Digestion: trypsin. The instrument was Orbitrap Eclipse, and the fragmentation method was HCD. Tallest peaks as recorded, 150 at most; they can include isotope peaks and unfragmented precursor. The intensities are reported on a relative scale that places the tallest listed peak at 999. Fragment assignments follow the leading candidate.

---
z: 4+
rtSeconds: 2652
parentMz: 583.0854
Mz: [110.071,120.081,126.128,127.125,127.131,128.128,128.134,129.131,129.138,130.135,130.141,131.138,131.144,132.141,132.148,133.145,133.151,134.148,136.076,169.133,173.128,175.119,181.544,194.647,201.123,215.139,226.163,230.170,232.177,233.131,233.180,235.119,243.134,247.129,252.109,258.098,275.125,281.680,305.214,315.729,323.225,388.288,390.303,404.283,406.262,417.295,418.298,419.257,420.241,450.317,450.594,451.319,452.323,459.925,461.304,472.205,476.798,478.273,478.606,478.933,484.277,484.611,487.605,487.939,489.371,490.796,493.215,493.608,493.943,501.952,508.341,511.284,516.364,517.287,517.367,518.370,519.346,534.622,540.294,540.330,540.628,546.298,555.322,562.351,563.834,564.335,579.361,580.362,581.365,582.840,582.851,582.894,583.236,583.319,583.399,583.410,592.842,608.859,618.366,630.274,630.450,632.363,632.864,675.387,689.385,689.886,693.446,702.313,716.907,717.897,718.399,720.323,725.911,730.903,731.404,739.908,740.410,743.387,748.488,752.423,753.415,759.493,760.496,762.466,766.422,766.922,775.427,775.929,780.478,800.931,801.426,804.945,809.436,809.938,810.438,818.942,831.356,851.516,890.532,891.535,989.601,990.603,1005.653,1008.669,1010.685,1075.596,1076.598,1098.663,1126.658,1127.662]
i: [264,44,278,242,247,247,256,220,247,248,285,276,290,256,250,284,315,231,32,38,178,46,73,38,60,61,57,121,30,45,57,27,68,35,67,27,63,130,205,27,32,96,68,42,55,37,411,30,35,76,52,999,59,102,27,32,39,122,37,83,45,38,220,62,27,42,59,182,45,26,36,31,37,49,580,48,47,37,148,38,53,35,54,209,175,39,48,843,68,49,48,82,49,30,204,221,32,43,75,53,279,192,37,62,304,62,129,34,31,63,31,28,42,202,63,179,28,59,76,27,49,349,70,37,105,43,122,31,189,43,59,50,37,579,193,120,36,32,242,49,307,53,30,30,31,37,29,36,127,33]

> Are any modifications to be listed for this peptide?
Yes. Modification(s): a TMTpro tag on the N-terminus and a TMTpro tag on K15.

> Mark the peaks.
y1 at 451.319, y1++ at 226.163, y2 at 580.362, y3 at 693.446, y4 at 780.478, y5 at 851.516, b1 at 418.298, b2 at 517.367, b3 at 630.450, b4 at 759.493, b5 at 890.532, b6 at 989.601, b7 at 1126.658, b7++ at 563.834, b8++ at 632.363, b9++ at 689.385, b9+++ at 459.925, b10++ at 739.908, b10+++ at 493.608, b11++ at 775.427, b11+++ at 517.287, b12++ at 818.942, b12+++ at 546.298, y2-H2O at 562.351, y2-H2O++ at 281.680, y4-H2O at 762.466, b10-H2O++ at 730.903, b11-H2O++ at 766.422, b12-H2O++ at 809.938, a1 at 390.303, a2 at 489.371, a7 at 1098.663, int. SL-CO at 173.128, int. SL at 201.123, int. LE-CO at 215.139, int. LE at 243.134, int. HH-CO at 247.129, int. HN at 252.109, int. HH at 275.125, imm. H at 110.071, tag ion at 305.214, reporter ion at 126.128, reporter ion at 127.125, reporter ion at 127.131, reporter ion at 128.128, reporter ion at 128.134, reporter ion at 129.131, reporter ion at 129.138, reporter ion at 130.135, reporter ion at 130.141, reporter ion at 131.138, reporter ion at 131.144, reporter ion at 132.141, reporter ion at 132.148, reporter ion at 133.145, reporter ion at 133.151, reporter ion at 134.148, y1 isotope at 452.323, b10+++ isotope at 493.943, b2 isotope at 518.370, b7++ isotope at 564.335, y2 isotope at 581.365, b8++ isotope at 632.864, b9++ isotope at 689.886, b10-H2O++ isotope at 731.404, b10++ isotope at 740.410, b4 isotope at 760.496, b11-H2O++ isotope at 766.922, b11++ isotope at 775.929, b12-H2O++ isotope at 810.438, b5 isotope at 891.535, b6 isotope at 990.603, b7 isotope at 1127.662

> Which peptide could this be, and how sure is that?
[TMTpro]-LVLEMVHHNTASLEK[TMTpro]
Confidence: 0.99

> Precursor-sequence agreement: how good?
The m/z calculates to 583.0853, so the error is +0.2 ppm.